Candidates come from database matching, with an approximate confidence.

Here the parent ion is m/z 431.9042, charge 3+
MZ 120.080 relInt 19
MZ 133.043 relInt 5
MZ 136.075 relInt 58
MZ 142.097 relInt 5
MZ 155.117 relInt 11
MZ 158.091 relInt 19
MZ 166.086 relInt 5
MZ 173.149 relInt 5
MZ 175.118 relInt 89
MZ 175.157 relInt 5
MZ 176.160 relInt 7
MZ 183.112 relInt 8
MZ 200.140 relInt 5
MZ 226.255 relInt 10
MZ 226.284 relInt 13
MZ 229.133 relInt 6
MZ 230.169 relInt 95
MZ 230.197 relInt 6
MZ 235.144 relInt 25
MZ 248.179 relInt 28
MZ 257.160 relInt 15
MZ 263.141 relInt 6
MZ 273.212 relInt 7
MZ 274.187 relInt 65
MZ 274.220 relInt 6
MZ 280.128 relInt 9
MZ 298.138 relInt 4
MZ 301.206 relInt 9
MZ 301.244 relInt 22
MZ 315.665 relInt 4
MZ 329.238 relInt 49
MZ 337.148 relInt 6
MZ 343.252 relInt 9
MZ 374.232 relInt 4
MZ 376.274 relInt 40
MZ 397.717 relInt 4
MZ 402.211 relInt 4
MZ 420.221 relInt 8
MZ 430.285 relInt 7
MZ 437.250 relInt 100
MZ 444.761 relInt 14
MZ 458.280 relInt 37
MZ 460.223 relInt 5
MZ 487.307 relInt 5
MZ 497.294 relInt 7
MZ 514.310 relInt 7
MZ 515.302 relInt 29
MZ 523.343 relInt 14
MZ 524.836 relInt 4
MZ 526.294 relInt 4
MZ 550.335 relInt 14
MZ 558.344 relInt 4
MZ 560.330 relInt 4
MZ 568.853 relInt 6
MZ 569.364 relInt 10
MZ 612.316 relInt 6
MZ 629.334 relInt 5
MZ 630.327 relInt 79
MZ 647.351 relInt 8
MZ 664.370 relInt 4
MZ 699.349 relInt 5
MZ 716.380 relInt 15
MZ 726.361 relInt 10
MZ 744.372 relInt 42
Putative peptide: [+229.1629]-VEGDNIYVR
ID confidence: 0.99
PTMs: a TMT 6/10/11-plex tag on the N-terminus
Precursor mass error: -1.5 ppm
Bond coverage: 8 of 8
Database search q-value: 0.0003
Protein match: Band 4.1-like protein 2 (EPB41L2, O43491)
Position in protein: 617-625
Neutral mass: 1292.691 Da
Residues whose order the peaks leave open: none
Matched peaks:
136.08 immonium Y
158.09 y1-NH3
175.12 y1
230.17 whole tag
235.14 int(YV-CO)
257.16 y2-NH3
263.14 int(YV)
274.19 y2
301.24 a1
329.24 b1
420.22 y3-NH3
430.29 a2
437.25 y3
458.28 b2
487.31 a3
497.29 b3-H2O
515.30 b3
550.34 y4
612.32 b4-H2O
630.33 b4
647.35 y5-NH3
664.37 y5
716.38 a5
726.36 b5-H2O
744.37 b5

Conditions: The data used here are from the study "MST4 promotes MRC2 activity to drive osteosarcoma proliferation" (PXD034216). Organism of origin: Homo sapiens. Conditions of this sample: strain: SaOS-2; material: osteosarcoma cells; tmt mix: MST4 overexpression and empty vector control, three replicates each. Proteolysis: trypsin. Measured on Orbitrap Fusion (HCD).